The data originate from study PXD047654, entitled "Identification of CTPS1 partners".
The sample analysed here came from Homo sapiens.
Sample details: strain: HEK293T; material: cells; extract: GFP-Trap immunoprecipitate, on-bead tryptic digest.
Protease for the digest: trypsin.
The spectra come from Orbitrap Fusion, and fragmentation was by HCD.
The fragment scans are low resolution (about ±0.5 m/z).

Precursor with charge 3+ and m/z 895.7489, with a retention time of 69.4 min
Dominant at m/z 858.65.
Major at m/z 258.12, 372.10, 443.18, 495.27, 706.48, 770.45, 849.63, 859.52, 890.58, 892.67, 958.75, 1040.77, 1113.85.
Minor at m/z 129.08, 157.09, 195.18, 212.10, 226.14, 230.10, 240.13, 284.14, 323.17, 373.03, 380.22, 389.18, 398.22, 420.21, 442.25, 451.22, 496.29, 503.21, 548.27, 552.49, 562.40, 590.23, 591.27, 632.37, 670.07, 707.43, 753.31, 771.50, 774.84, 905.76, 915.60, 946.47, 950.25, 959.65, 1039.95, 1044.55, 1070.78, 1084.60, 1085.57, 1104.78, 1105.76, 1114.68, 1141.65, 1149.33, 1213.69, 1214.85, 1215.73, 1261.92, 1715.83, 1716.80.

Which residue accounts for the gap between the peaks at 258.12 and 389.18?
Observed 131.06, residue mass 131.04, matched to methionine (M).

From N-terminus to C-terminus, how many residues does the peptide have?
22 residues long.

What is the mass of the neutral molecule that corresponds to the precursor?
Taking the proton mass 1.00728 off the m/z and then multiplying by 3 gives 2684.225 Da.

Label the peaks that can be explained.
* 284.14 = y2
* 398.22 = y3
* 495.27 = y4
* 770.45 = y7
* 1084.60 = y9
* 1213.69 = y10
* 1715.83 = y14
* 858.65 = y14^2
* 1039.95 = y17^2
* 1113.85 = y18^2
* 1149.33 = y19^2
* 1214.85 = y20^2
* 258.12 = b2
* 389.18 = b3
* 129.08 = y1-18
* 380.22 = y3-18
* 849.63 = y14-18^2
* 1104.78 = y18-18^2
* 240.13 = b2-18
* 372.10 = b3-17
* 443.18 = b4-17
* 590.23 = b5-17
* 230.10 = a2
* 442.25 = b4-18 or y11-18^3
* 753.31 = b6-17 or y7-17
* 958.75 = y16^2 or b15^2
* 373.03 = b3-17+i
* 1085.57 = y9+i
* 1716.80 = y14+i

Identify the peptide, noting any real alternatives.
QEMAFYSLPEFEEWKSSTPNHK
Confidence: almost certain, 99%

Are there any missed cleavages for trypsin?
1: after K15.